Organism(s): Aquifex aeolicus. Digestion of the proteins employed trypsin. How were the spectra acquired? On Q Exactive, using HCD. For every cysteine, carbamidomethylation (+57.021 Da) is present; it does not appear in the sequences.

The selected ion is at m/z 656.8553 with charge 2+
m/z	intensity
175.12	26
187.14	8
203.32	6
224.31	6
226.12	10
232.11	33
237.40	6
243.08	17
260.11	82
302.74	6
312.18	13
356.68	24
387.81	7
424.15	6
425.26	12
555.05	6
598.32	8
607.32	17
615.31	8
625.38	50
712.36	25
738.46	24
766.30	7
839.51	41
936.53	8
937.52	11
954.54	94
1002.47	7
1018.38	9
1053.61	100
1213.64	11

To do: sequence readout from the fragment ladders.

The neutral mass calculated from the precursor m/z 656.8553 and charge 2+ is 1311.696 Da.

y ions: C-terminus first, starting mass water plus a proton (19.018):
y1 175.12: +156.10 = R
y2 312.18: +137.06 = H
y3 425.26: +113.08 = L/I
y5 625.38: +200.12 = a gap that fits L/I + S, or T + V (order open)
y6 738.46: +113.08 = L/I
y7 839.51: +101.05 = T
y8 954.54: +115.03 = D
y9 1053.61: +99.07 = V
y10 1213.64: +160.03 = C(+57.02)
Taking the last y ion from MH+ leaves 99.06 = V

The steps fix VCVDTL[200.12 Da]LHR, where a mass stands for residues that they leave open. L = Leu or Ile.

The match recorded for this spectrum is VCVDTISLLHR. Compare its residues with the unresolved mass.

The gap of 200.12 is SL, calculated 200.116.
The whole peptide comes to 1311.697 Da, against 1311.696 measured.

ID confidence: almost certain
Peak assignments:
| m/z | ion |
|---|---|
| 1053.61 | y9 |
| 954.54 | y8 |
| 260.11 | b2 |
| 625.38 | y5 |
| 839.51 | y7 |
| 232.11 | a2 |
| 175.12 | y1 |
| 738.46 | y6 |
| 607.32 | y10²⁺ |
| 312.18 | y2 |
| 425.26 | y3 |
| 1213.64 | y10 |
| 937.52 | y8-NH3 |
| 936.53 | y8-H2O |
| 598.32 | y10-H2O²⁺ |